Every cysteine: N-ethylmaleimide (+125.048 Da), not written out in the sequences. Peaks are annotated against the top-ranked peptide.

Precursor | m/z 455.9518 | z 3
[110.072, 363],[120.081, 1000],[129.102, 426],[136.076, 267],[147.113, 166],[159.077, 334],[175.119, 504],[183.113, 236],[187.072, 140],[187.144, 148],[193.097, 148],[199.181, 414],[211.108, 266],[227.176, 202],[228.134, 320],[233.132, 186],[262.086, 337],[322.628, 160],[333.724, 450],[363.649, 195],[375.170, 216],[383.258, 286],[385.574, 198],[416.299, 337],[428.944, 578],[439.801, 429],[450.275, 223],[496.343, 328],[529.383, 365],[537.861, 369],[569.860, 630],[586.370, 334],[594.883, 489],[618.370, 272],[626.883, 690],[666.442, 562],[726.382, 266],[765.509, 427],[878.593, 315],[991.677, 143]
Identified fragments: 175.119: y1; 416.299: y3; 529.383: y4; 666.442: y5; 333.724: y5²⁺; 765.509: y6; 383.258: y6²⁺; 878.593: y7; 439.801: y7²⁺; 991.677: y8; 496.343: y8²⁺; 569.860: y9²⁺; 626.883: y10²⁺; 228.134: b2; 375.170: b3; 537.861: y9-CH4SO²⁺; 594.883: y10-CH4SO²⁺; 618.370: y10-NH3²⁺; 211.108: b2-NH3; 450.275: precursor-NH3³⁺; 199.181: IL-CO internal; 227.176: IL internal; 262.086: NM[+15.9949] internal; 110.072: imm H
Best hit: LNM[+15.9949]ILVHILKR
Confidence: 99%
Modifications: oxidation on M3
Molecular formula: C62H112N18O14S
Calculated mass: 1364.8326 Da
Backbone bonds with an ion: 9 of 10
Source protein: Exportin-1 (emb, Q9TVM2)
Location: 127-137
Species: Drosophila melanogaster
Neutral mass: 1364.834 Da
Stretches of unproven order: L9-K10

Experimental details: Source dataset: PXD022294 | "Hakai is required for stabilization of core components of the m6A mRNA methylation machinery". The sample was prepared from Drosophila melanogaster. Experimental condition: strain: S2R+; material: cells; genotype: control knockdown (lacZ dsRNA). Digestion: trypsin. How were the spectra acquired? On Q Exactive Plus, using HCD.